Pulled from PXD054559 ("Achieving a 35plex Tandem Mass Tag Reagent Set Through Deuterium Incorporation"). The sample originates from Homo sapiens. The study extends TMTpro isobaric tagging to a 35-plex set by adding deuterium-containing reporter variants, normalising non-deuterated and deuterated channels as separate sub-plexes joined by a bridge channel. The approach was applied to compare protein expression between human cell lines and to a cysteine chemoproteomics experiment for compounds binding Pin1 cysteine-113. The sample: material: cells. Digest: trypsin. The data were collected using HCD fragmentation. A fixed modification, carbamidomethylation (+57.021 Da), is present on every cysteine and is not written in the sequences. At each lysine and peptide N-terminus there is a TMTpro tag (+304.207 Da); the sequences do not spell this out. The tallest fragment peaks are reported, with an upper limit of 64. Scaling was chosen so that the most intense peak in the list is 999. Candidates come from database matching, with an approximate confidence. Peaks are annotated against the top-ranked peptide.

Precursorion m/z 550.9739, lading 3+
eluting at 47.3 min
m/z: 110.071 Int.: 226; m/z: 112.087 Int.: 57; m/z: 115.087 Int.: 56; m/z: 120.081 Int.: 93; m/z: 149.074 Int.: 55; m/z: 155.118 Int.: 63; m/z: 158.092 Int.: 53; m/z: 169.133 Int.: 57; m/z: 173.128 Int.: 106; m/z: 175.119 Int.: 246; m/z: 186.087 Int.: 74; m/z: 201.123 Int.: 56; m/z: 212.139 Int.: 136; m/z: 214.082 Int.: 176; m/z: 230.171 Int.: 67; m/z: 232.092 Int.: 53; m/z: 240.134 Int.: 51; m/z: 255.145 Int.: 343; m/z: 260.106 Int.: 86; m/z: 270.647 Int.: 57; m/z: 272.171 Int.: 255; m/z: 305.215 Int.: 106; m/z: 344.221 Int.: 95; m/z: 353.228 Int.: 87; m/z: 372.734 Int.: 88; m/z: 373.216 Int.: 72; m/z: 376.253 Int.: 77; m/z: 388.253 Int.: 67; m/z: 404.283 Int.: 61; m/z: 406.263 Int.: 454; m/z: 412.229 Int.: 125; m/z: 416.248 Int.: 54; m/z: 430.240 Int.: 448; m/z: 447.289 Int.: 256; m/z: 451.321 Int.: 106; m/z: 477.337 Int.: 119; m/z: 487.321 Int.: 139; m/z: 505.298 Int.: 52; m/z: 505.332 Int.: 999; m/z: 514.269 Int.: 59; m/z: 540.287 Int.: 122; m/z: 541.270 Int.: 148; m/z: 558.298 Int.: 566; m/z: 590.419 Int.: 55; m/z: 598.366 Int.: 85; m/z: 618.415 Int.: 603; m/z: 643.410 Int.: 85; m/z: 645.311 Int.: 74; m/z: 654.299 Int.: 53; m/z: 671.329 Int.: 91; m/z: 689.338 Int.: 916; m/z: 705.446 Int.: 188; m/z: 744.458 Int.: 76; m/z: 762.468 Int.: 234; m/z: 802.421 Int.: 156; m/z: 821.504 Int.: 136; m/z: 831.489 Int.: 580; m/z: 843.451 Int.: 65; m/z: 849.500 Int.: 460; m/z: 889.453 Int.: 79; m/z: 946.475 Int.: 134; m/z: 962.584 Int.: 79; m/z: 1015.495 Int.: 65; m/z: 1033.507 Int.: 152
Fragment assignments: b2 = 505.332; y6 = 689.338; b3 = 618.415; b6-H2O = 831.489; y5 = 558.298; b6 = 849.500; b1 = 406.263; y4 = 430.240; y2-NH3 = 255.145; y2 = 272.171; y1 = 175.119; b5 = 762.468; b4 = 705.446; internal SGS-H2O = 214.082; y7 = 802.421; y10 = 1033.507; y5-NH3 = 541.270; b2-H2O = 487.321; a6 = 821.504; y9 = 946.475; y4-H2O = 412.229; y5-H2O = 540.287; a2 = 477.337; internal LS-CO = 173.128; whole tag = 305.215; y6-H2O = 671.329; internal MQ = 260.106; y8 = 889.453; b7 = 962.584; b5-H2O = 744.458; internal QG = 186.087; y3 = 373.216; y10-H2O = 1015.495; imm R-NH3 = 112.087; y5-H2O 2+ = 270.647; internal LS = 201.123; a3 = 590.419; internal SGS = 232.092; y1-NH3 = 158.092
Rank 1: TVLSGSIMQGTPR [strong]
Modified residues: only the fixed ones | Precursor mass error: -5.8 ppm | Backbone bonds with an ion: 12 of 12 | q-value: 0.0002 | Protein match: Nuclear receptor corepressor 1 (NCOR1, O75376) | Protein's organism: Homo sapiens | Stretches of unproven order: none